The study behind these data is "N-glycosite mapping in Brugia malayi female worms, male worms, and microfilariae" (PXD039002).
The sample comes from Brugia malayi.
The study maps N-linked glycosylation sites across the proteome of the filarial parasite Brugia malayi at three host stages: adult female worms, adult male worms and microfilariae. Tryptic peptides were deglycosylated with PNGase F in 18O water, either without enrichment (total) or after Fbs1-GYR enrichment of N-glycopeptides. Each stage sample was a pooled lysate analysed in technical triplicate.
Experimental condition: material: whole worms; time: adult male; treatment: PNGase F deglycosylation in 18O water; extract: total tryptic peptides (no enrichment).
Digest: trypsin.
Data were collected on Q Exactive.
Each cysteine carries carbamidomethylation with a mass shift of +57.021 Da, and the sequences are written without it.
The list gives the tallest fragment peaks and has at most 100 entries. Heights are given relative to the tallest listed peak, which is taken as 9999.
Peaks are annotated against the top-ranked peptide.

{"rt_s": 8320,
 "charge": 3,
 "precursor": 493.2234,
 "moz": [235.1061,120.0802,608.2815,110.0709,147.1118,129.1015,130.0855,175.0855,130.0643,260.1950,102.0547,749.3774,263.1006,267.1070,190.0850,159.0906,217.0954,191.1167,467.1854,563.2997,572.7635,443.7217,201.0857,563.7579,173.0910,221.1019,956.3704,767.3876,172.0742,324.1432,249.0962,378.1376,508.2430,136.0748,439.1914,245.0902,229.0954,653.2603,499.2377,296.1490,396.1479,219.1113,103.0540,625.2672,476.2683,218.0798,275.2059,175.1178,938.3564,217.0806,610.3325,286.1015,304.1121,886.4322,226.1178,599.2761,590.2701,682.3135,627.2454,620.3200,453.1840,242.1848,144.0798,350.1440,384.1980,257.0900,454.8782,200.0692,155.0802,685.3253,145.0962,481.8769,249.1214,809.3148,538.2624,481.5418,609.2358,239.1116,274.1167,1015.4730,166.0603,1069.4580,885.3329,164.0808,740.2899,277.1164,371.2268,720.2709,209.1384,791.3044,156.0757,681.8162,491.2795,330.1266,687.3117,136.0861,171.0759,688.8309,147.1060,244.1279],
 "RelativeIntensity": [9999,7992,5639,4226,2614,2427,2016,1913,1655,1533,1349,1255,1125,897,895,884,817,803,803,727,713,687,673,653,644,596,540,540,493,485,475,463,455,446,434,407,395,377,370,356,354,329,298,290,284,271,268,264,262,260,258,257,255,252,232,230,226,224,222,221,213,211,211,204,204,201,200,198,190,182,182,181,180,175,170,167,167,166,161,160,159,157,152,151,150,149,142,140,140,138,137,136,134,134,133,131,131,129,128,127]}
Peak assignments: {"147.1118": "y1 +K", "260.1950": "y2 +I", "476.2683": "y4 +SE", "563.2997": "y5 +S", "749.3774": "y6 +W", "886.4322": "y7 +H", "443.7217": "y7++", "1015.4730": "y8 +E", "508.2430": "y8++", "572.7635": "y9++ +E", "608.2815": "y10++ +A", "681.8162": "y11++ +F", "454.8782": "y11+++", "263.1006": "b2 +DF", "129.1015": "y1-H2O", "130.0855": "y1-NH3", "242.1848": "y2-H2O", "371.2268": "y3-H2O", "499.2377": "y8-H2O++", "563.7579": "y9-H2O++", "599.2761": "y10-H2O++", "245.0902": "b2-H2O", "235.1061": "a2", "173.0910": "internal AE-CO", "191.1167": "internal FA-CO", "201.0857": "internal AE", "217.0806": "internal SE", "219.1113": "internal FA", "239.1116": "internal EH-CO", "249.0962": "internal EH-H2O", "267.1070": "internal EH", "274.1167": "internal WS", "286.1015": "internal SSE-H2O", "296.1490": "internal HW-CO", "304.1121": "internal SSE", "324.1432": "internal HW", "330.1266": "internal AEE", "378.1376": "internal EEH-H2O", "396.1479": "internal EEH", "453.1840": "internal EHW", "467.1854": "internal AEEH", "102.0547": "imm E", "110.0709": "imm H", "120.0802": "imm F", "159.0906": "imm W", "682.3135": "y11++ isotope"}
Peptide call: DFAEEHWSSEIK
Chance of being right: 0.99
Other contenders: none
Formula: C66H92N16O23
Precursor mass error: -2.5 ppm
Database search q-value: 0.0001